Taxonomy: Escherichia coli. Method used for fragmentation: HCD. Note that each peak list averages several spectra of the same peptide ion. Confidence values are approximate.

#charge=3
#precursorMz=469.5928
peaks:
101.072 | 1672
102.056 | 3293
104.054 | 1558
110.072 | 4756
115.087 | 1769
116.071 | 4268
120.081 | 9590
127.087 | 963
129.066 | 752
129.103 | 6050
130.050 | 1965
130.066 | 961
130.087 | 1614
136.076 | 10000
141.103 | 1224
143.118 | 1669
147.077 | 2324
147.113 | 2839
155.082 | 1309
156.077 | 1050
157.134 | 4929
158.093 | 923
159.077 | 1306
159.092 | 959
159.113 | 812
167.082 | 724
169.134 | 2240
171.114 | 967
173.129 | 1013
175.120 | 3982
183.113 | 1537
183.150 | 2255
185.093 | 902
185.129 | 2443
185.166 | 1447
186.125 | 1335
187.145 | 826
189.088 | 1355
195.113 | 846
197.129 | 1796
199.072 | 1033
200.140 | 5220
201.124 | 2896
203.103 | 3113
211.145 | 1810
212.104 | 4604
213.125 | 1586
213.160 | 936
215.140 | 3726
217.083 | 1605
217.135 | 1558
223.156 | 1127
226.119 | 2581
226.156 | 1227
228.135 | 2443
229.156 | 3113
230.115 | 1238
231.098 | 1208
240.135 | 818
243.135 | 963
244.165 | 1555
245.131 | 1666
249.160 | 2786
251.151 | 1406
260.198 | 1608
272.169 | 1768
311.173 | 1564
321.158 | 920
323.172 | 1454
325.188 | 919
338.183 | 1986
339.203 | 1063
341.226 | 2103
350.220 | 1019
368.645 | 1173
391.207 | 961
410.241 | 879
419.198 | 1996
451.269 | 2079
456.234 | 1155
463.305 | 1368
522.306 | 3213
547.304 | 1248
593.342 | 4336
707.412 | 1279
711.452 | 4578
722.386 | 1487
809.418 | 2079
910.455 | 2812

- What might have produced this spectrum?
  1. LAASVGVSEAALYR 99%

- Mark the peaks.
  136.08,imm Y
157.13,a2
212.10,int AAS-H2O
593.34,y5
175.12,y1
102.06,imm E
522.31,y4
185.13,b2
451.27,y3
809.42,y7
338.18,y2
722.39,y6
230.12,int AAS
158.09,y1-NH3
321.16,y2-NH3
325.19,b4-H2O